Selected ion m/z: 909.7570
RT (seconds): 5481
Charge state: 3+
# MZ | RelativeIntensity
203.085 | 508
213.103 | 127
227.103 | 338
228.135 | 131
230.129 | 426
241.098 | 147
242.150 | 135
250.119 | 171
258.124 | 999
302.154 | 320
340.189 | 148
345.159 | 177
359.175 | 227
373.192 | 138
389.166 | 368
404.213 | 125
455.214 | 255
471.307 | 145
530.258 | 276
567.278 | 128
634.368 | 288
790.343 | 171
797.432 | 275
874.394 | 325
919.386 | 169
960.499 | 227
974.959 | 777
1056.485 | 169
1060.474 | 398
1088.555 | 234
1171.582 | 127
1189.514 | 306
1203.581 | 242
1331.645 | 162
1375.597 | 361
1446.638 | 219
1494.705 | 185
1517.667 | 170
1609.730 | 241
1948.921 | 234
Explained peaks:
ion	m/z
y4	471.307
y5	634.368
y6	797.432
y7	960.499
y8	1088.555
y9	1203.581
y10	1331.645
y11	1494.705
y12	1609.730
y15	1948.921
y15++	974.959
y16++	1056.485
b2	258.124
b3	389.166
a2	230.129
AM internal	203.085
PE internal	227.103
LN internal	228.135
PEI internal	340.189
MLN internal	359.175
PEID internal	455.214
Leading candidate: WAMLNYPEIDYQDQYYYARPK [confident]
Modifications: none
Error: +0.6 ppm
Matched intensity: 62%
Backbone bonds with an ion: 13 of 20
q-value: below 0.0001
From protein: Iron-regulated ABC transporter membrane component SufB (Pden_3964, A1B936)
Location: 83-103
Organism: Paracoccus denitrificans
Measured neutral mass: 2726.249 Da
Stretches of unproven order: W1-A2, L4-N5, P7-I9, A18-K21

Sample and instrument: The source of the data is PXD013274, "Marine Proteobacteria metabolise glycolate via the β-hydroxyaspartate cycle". The sample originates from Paracoccus denitrificans PD1222. Experimental condition: strain: PD1222; material: cells; time: mid-exponential phase; extract: SDS lysate, tryptic peptides (SP3). The peptides result from digestion with trypsin. Spectra from Q Exactive.